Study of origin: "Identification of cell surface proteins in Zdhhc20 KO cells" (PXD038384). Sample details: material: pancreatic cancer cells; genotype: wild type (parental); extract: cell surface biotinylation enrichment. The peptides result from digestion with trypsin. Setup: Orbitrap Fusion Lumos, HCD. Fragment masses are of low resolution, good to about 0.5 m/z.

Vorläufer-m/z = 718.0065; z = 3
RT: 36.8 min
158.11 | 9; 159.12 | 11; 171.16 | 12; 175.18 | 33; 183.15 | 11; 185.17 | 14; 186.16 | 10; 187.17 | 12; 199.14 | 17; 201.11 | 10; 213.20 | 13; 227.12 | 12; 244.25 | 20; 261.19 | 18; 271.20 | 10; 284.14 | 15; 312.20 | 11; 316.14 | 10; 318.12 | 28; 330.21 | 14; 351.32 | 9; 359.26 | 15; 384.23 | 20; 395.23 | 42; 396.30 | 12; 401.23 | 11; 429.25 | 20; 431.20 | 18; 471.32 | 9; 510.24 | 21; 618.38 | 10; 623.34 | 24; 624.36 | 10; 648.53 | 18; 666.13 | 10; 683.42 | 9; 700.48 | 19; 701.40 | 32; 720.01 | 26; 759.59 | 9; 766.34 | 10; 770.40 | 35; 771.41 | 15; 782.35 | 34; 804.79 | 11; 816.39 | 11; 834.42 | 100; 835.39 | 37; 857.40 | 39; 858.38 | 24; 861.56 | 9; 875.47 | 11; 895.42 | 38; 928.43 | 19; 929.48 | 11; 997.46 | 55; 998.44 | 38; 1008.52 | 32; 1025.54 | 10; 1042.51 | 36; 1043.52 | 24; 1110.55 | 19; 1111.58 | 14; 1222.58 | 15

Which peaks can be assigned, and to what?
175.18 y1 | 395.23 y3 | 510.24 y4 | 623.34 y5 | 312.20 y5++ | 770.40 y6 | 857.40 y7 | 429.25 y7++ | 928.43 y8 | 1042.51 y9 | 471.32 b4 | 618.38 b5 | 834.42 b7 | 997.46 b8 | 1110.55 b9 | 648.53 b11++ | 158.11 y1-NH3 | 701.40 b6-H2O | 816.39 b7-H2O | 396.30 y3 iso1 | 624.36 y5 iso1 | 771.41 y6 iso1 | 835.39 b7 iso1 | 858.38 y7 iso1 | 929.48 y8 iso1 | 1043.52 y9 iso1 | 1111.58 b9 iso1

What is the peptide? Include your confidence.
- RGQEFTDYINASFIDGYR: 0.99

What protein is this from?
Receptor-type tyrosine-protein phosphatase epsilon (Ptpre, P49446), residues 473 to 490.